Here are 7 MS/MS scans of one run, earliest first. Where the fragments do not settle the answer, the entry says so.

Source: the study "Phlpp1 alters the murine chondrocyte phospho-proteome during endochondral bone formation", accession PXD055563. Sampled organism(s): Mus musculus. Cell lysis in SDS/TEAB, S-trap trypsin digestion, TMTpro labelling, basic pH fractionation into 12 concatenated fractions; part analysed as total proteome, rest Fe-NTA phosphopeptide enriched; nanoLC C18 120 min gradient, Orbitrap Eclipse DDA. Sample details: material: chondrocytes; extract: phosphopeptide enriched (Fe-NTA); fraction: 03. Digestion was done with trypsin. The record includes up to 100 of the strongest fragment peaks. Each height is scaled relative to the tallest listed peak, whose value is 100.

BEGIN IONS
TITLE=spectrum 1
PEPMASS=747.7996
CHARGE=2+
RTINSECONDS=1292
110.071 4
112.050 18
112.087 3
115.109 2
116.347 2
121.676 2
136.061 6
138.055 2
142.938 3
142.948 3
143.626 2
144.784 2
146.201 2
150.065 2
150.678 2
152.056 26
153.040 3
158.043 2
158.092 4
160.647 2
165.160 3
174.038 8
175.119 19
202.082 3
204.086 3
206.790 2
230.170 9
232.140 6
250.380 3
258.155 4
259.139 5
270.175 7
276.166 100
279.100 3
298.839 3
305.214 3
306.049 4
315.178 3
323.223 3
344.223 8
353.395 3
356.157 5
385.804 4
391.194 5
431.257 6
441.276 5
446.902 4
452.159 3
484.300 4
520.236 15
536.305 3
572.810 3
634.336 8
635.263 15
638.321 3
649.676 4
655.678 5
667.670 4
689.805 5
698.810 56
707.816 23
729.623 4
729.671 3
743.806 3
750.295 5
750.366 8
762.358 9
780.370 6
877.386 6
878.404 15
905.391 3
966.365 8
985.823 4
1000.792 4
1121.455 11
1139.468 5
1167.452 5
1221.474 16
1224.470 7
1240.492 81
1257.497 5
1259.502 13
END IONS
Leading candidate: [TMTpro]-GS[Phospho]SEDDEDTR 98%
Modifications: a TMTpro tag on the N-terminus and phosphorylation on S2; Observed mass: 1493.585 Da
Peak identities: 276.166 is y2, 698.810 is precursor-H3PO4++, 175.119 is y1, 635.263 is y5, 520.236 is y4, 1121.455 is b8-H3PO4, 762.358 is b5-H3PO4, 966.365 is y8, 431.257 is b2-H3PO4, 877.386 is b6-H3PO4, 750.295 is y6, 259.139 is y2-NH3, 391.194 is y3, 158.092 is y1-NH3, 258.155 is y2-H2O, 112.087 is imm(R-NH3), 305.214 is cleaved tag

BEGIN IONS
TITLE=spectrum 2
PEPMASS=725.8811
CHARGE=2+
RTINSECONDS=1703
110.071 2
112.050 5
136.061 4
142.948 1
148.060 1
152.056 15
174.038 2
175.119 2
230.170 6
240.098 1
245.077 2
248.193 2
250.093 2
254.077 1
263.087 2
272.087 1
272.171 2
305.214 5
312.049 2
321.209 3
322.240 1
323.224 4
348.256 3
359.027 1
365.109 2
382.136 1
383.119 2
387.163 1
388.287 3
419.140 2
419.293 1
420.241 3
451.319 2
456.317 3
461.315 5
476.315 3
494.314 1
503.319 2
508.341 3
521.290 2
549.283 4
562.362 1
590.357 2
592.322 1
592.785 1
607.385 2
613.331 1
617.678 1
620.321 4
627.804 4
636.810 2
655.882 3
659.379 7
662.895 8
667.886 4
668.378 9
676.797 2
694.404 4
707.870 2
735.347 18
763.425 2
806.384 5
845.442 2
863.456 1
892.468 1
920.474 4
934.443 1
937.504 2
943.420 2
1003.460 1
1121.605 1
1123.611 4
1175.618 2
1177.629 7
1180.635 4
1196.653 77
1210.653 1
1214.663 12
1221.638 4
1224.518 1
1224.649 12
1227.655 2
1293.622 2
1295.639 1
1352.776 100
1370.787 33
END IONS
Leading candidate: [TMTpro]-RES[Phospho]GEGK[TMTpro] 90%
Modifications: a TMTpro tag on the N-terminus, phosphorylation on S3 and a TMTpro tag on K7; Observed mass: 1449.748 Da
Peak identities: 659.379 is b3-H3PO4, 305.214 is cleaved tag, 461.315 is b1, 694.404 is y4, 508.341 is y2, 590.357 is b2, 451.319 is y1, 845.442 is b5-H3PO4, 763.425 is y5-H3PO4, 943.420 is b5, 892.468 is y6-H3PO4, 562.362 is a2

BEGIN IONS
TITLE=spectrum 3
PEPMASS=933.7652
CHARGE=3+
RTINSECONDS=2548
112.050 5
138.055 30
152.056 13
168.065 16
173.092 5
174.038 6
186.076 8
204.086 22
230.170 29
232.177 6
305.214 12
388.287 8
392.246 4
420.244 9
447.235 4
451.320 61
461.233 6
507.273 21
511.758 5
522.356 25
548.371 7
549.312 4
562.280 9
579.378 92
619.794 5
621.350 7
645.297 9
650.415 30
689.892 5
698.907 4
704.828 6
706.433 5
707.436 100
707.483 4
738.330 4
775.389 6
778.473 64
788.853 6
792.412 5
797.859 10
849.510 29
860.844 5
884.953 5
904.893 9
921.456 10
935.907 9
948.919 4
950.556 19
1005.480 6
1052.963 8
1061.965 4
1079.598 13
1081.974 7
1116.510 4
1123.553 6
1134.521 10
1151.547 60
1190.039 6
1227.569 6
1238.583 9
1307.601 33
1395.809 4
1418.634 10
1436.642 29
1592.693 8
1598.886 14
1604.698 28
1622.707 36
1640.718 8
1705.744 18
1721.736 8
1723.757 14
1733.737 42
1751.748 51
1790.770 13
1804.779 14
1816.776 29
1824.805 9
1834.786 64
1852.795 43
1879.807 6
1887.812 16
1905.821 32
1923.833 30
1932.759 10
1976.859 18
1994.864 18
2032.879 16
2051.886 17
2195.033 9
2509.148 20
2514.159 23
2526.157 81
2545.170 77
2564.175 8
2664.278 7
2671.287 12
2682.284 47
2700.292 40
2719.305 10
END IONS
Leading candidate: [TMTpro]-SDREETESS[Phospho]EGEETAAGAGAK[TMTpro] 99%
Modifications: a TMTpro tag on the N-terminus, phosphorylation on S9 and a TMTpro tag on K21; Observed mass: 2798.274 Da
Peak identities: 707.436 is y5, 579.378 is y3, 778.473 is y6, 451.320 is y1, 1151.547 is b7, 1751.748 is b13-H3PO4, 1852.795 is b14-H3PO4, 1622.707 is b12-H3PO4, 1307.601 is b9-H3PO4, 1923.833 is b15-H3PO4, 650.415 is y4, 849.510 is y7, 1436.642 is b10-H3PO4, 522.356 is y2, 507.273 is b2, 950.556 is y8, 1994.864 is b16-H3PO4, 2051.886 is b17-H3PO4, 1079.598 is y9, 305.214 is cleaved tag, 1932.759 is b14-H2O, 921.456 is b5, 1134.521 is b7-NH3, 2195.033 is y19-H3PO4, 1238.583 is b8, 775.389 is b4-NH3, 1123.553 is a7, 461.233 is b5++, 1005.480 is b6-NH3, 511.758 is b6++, 619.794 is b8++, 860.844 is b12++, 173.092 is internal-TA, 792.412 is b4, 1061.965 is b18-H3PO4++, 392.246 is b1

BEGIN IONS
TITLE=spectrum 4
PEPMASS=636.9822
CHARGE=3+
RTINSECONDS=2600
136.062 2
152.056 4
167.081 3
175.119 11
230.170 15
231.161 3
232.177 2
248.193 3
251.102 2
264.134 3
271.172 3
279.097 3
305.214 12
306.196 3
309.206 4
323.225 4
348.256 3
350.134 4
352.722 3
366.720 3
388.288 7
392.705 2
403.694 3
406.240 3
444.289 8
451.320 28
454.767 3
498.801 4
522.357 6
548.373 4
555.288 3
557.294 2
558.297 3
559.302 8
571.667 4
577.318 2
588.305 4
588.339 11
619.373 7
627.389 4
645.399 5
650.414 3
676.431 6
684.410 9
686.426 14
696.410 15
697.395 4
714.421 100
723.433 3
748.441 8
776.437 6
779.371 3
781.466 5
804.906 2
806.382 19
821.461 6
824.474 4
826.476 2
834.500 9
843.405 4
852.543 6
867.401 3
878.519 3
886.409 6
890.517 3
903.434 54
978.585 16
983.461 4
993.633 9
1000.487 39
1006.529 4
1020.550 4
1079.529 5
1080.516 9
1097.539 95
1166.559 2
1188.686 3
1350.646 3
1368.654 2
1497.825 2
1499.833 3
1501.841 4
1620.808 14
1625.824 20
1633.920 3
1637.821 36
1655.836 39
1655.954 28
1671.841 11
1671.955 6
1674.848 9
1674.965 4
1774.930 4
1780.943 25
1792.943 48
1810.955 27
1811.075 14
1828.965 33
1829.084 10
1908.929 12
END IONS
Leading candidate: [TMTpro]-RPSS[Phospho]PPPPSC[Carbamidomethyl]SSLR 99%
Modifications: a TMTpro tag on the N-terminus, phosphorylation on S4 and carbamidomethylation on C10; Observed mass: 1907.925 Da
Peak identities: 714.421 is b4-H3PO4, 1097.539 is y10, 903.434 is y8, 1000.487 is y9, 806.382 is y7, 1908.929 is precursor, 305.214 is cleaved tag, 175.119 is y1, 1080.516 is y10-NH3, 886.409 is y8-NH3, 645.399 is b3, 1079.529 is y10-H2O, 983.461 is y9-NH3, 627.389 is b3-H2O, 454.767 is b6-H3PO4++, 231.161 is b1++, 1350.646 is y13-H3PO4, 406.240 is b5-H3PO4++, 403.694 is y7++, 1166.559 is y11-H3PO4

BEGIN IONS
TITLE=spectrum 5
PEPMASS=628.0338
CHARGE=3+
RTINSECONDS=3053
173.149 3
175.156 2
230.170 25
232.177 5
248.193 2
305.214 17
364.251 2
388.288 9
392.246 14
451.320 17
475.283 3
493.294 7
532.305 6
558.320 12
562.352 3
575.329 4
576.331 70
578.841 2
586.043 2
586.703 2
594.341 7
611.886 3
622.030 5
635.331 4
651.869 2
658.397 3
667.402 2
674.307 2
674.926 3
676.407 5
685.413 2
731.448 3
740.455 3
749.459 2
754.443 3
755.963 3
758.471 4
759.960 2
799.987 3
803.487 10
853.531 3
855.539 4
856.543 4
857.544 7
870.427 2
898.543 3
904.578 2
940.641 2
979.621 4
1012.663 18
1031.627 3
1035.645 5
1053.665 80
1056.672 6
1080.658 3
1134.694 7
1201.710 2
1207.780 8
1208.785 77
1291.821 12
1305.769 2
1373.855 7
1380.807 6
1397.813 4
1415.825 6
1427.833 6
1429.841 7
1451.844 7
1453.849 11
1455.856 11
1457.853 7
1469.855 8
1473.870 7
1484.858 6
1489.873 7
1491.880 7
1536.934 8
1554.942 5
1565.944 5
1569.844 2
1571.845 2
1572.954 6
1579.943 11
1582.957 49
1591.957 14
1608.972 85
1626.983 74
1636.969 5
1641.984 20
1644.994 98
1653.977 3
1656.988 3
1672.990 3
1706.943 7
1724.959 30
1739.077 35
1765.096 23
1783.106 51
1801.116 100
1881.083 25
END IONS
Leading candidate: [TMTpro]-STT[Phospho]PVK[TMTpro]EK[TMTpro] 99%
Modifications: a TMTpro tag on the N-terminus, phosphorylation on T3, a TMTpro tag on K6 and a TMTpro tag on K8; Observed mass: 1881.080 Da
Peak identities: 1208.785 is y5, 576.331 is b3-H3PO4, 1012.663 is y3, 451.320 is y1, 305.214 is cleaved tag, 392.246 is b1, 1291.821 is y6-H3PO4, 493.294 is b2, 622.030 is precursor-H2O+++, 475.283 is b2-H2O, 562.352 is y2-H2O, 667.402 is b7-H3PO4++, 674.307 is b3, 870.427 is b5, 364.251 is a1, 651.869 is b6++

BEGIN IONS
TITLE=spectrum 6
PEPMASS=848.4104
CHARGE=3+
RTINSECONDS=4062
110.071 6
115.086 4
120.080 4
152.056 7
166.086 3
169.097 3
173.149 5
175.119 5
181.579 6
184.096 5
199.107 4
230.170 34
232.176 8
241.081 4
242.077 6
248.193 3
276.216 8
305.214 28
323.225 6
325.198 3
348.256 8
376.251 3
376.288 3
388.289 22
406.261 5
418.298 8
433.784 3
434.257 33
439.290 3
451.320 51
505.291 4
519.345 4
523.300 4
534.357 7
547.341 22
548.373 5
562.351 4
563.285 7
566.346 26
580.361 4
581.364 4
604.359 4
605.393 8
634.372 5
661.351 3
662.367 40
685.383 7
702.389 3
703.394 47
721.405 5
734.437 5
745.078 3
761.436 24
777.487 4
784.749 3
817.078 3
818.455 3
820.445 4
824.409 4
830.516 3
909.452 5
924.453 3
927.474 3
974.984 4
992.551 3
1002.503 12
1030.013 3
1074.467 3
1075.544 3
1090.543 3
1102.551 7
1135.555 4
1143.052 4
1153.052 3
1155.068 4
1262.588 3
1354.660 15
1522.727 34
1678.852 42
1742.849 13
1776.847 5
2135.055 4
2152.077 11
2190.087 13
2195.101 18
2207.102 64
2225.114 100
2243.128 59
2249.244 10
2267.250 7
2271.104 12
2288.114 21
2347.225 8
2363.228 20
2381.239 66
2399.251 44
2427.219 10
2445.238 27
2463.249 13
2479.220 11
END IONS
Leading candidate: [TMTpro]-EISSPARPC[Carbamidomethyl]S[Phospho]FEEAM[Oxidation]K[TMTpro] 55%; alternatively [TMTpro]-EISS[Phospho]PARPC[Carbamidomethyl]SFEEAM[Oxidation]K[TMTpro] 40%
Observed mass: 2542.209 Da
Peak identities (first sequence): 451.320 is y1, 703.394 is b4-H2O, 434.257 is b1, 305.214 is cleaved tag, 547.341 is b2, 605.393 is y3-CH4SO, 534.357 is y2-CH4SO, 634.372 is b3, 734.437 is y4-CH4SO, 406.261 is a1, 721.405 is b4, 1776.847 is b13-H3PO4, 824.409 is b12-H3PO4++, 519.345 is a2, 523.300 is b7++, 120.080 is imm(F), 818.455 is b5, 924.453 is b14-H3PO4++, 927.474 is y5

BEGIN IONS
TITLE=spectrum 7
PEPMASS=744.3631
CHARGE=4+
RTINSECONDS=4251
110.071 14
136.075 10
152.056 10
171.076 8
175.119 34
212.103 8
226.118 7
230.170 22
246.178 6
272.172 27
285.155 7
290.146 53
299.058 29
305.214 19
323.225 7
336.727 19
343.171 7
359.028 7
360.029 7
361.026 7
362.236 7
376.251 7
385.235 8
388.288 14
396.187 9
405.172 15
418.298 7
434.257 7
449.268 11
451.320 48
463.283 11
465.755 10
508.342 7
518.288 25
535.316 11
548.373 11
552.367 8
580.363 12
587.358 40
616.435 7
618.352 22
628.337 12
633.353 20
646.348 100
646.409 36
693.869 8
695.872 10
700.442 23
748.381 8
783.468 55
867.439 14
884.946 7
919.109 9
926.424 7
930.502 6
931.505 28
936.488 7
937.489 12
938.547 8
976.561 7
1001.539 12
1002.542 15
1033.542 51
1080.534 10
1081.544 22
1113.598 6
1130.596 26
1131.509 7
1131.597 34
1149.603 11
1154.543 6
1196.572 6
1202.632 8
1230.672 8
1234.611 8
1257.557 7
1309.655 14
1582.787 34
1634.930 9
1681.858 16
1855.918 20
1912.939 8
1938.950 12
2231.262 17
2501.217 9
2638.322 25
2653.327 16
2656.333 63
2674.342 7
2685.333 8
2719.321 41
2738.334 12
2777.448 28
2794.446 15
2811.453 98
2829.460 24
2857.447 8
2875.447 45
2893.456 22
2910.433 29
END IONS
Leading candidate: [TMTpro]-RGS[Phospho]ISSM[Oxidation]SSVSSVLDEK[TMTpro]DDDR 95%
Modifications: a TMTpro tag on the N-terminus, phosphorylation on S3, oxidation on M7 and a TMTpro tag on K17; Observed mass: 2973.423 Da
Peak identities: 290.146 is y2, 587.358 is b3-H3PO4, 1582.787 is y11, 175.119 is y1, 700.442 is b4-H3PO4, 1081.544 is y6, 1855.918 is y14, 305.214 is cleaved tag, 1681.858 is y12, 405.172 is y3, 867.439 is b5-H2O, 1309.655 is y8, 1938.950 is y15-CH4SO, 748.381 is y10++, 884.946 is y13++, 1257.557 is y20++, 343.171 is b3++, 1196.572 is y7